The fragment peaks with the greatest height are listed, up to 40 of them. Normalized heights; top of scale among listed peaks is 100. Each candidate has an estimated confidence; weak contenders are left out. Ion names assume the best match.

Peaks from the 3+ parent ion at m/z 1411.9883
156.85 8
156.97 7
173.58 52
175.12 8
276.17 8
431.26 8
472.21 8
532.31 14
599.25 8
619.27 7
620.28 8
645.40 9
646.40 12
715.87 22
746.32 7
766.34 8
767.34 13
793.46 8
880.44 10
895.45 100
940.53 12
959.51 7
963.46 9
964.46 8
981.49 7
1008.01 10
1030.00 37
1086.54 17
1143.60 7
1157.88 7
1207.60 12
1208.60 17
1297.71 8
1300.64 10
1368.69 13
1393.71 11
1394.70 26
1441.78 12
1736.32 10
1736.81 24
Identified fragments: 175.12 (y1); 276.17 (y2); 715.87 (y13 2+); 895.45 (y16 2+); 1030.00 (y19 2+); 1086.54 (y20 2+); 1368.69 (y24 2+); 1736.32 (y30 2+); 599.25 (b7-NH3); 746.32 (b8-NH3); 1736.81 (y30 2+ M+1)
Peptide call: SNTGGQAFPQC[Methylthio]VFDHWQILPGDPFDNSSRPSQVVAETR
Conf.: possible
Other contenders: none close

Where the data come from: Organism of origin: Mus musculus. Experimental condition: material: lacrimal gland; strain: BALB/c; health: healthy control; time: 38 weeks of age; extract: urea lysate, S-Trap tryptic digest. For digestion, trypsin was used. Instrument = Orbitrap Fusion ETD; fragmentation = HCD.